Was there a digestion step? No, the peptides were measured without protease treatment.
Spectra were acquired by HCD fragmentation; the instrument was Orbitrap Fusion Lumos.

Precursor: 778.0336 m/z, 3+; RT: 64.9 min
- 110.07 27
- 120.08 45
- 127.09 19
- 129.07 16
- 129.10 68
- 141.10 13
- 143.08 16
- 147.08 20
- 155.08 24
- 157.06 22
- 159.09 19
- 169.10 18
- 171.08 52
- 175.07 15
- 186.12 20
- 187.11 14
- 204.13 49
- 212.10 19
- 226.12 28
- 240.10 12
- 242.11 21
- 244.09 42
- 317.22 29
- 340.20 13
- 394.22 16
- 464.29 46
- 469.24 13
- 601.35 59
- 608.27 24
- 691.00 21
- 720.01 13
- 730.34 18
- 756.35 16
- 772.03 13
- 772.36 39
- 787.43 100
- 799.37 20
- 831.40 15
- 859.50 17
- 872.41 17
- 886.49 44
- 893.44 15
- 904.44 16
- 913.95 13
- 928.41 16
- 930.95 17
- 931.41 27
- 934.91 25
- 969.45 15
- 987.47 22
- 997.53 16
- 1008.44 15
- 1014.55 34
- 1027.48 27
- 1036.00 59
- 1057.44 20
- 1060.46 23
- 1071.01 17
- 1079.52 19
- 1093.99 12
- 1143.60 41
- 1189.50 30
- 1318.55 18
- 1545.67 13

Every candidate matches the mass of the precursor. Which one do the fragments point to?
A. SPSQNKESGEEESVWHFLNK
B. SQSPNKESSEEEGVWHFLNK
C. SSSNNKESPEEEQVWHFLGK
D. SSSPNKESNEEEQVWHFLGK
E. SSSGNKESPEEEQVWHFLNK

D. Matched b and y ions per candidate: 0 for A, 0 for B, 19 for C, 21 for D and 3 for E.

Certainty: confident
Explained peaks: 204.13: y2 +GK, 317.22: y3 +L, 464.29: y4 +F, 601.35: y5 +H, 787.43: y6 +W, 394.22: y6^2, 886.49: y7 +V, 1014.55: y8 +Q, 1143.60: y9 +E, 987.47: y16^2, 1036.00: y17^2 +P, 691.00: y17^3, 1079.52: y18^2 +S, 720.01: y18^3, 175.07: b2 +SS, 730.34: b7, 931.41: b9 +SN, 1060.46: b10 +E, 1189.50: b11 +E, 1318.55: b12 +E, 1545.67: b14 +QV, 934.91: b16^2 +WH, 1008.44: b17^2 +F, 129.10: y1-18, 186.12: y2-18, 187.11: y2-17, 997.53: y8-17, 1027.48: y17-17^2, 1071.01: y18-17^2, 157.06: b2-18, 244.09: b3-18, 147.08: a2, 772.03: p-18^3, 772.36: p-17^3, 212.10: internal PN, 340.20: internal PNK, 469.24: internal PNKE, 110.07: H immonium, 120.08: F immonium, 159.09: W immonium